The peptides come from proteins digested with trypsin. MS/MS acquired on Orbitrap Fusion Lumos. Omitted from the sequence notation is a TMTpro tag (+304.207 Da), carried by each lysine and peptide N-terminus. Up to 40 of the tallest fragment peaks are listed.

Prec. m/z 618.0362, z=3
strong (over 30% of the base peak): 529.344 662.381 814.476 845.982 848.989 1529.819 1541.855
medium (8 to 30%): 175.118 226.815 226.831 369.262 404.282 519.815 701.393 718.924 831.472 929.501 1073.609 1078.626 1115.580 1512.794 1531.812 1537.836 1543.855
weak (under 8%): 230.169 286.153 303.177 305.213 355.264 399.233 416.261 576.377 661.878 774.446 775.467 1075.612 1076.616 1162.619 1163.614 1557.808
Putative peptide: KWDLGDIIGAR
Conf.: 0.99
Mods: only the fixed ones | Molecular formula: C72[13C]14H140N18[15N]4O22 | Theoretical neutral mass: 1851.0864 Da | Intensity explained: 43% | Bonds covered: 8 of 10 | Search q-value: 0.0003
Peak assignments:
- 175.118: y1
- 303.177: y3
- 416.261: y4
- 529.344: y5
- 701.393: y7
- 814.476: y8
- 929.501: y9
- 1115.580: y10
- 369.262: b1++
- 519.815: b3++
- 662.381: b6++
- 718.924: b7++
- 775.467: b8++
- 286.153: y3-NH3
- 399.233: y4-NH3
- 305.213: cleaved tag